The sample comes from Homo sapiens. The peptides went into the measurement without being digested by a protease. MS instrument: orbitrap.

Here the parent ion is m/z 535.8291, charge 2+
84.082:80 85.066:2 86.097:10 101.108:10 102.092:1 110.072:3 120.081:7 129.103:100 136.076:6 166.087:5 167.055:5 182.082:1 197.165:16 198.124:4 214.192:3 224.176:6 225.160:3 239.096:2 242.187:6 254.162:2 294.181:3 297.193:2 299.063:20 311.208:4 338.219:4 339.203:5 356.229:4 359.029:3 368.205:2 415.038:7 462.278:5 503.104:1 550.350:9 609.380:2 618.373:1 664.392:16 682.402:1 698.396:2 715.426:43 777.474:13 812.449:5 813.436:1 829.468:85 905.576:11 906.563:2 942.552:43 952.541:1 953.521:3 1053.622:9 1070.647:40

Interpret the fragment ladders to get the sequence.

From precursor m/z 535.8291 and charge 2+, the neutral mass comes to 1069.644 Da.

Reading from the C-terminal end, the y series starts at water plus a proton (19.018):
y1 166.087: +147.069 = F
y2 294.181: +128.094 = K
y? 618.373: +324.192 = an unassigned stretch
y? 715.426: +97.053 = P
y? 829.468: +114.042 = N
y? 942.552: +113.084 = L/I
Remaining mass between the last y ion and MH+: 128.10 = K

b ladder, read from the N-terminal end, beginning with a proton (1.007):
b2 242.187: +241.180 = a gap that may be K + L/I (this step gives no order)
b3 356.229: +114.042 = N
b5 609.380: +253.151 = a gap that may be P + R (this step gives no order)
b7 777.474: +168.094 = a gap that may be A + P (this step gives no order)
b8 905.576: +128.102 = K
Final b -> MH+ less water: 147.06 = F

b 609.380 plus y 618.373 differs from the neutral mass plus two protons by 156.09 = R

Sequence with mass gaps: KLNPR<168.094>KF. L stands for leucine or isoleucine, which have the same mass.

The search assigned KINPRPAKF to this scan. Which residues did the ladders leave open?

168.094: PA, 168.090 by calculation
Whole peptide: calculated 1069.640 Da, measured 1069.644.

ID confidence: firm
Annotation:
- 84.082: imm. K-NH3
- 86.097: imm. L/I
- 101.108: a1
- 120.081: imm. F
- 166.087: y1
- 214.192: a2
- 224.176: b2-H2O
- 225.160: b2-NH3
- 242.187: b2
- 254.162: int(PR)
- 294.181: y2
- 297.193: int(PAK)
- 338.219: b3-H2O
- 339.203: b3-NH3
- 356.229: b3
- 368.205: int(NPR)
- 550.350: int(PRPAK)
- 609.380: b5
- 618.373: y5
- 698.396: y6-NH3
- 715.426: y6
- 777.474: b7
- 812.449: y7-NH3
- 829.468: y7
- 905.576: b8
- 942.552: y8
- 1070.647: precursor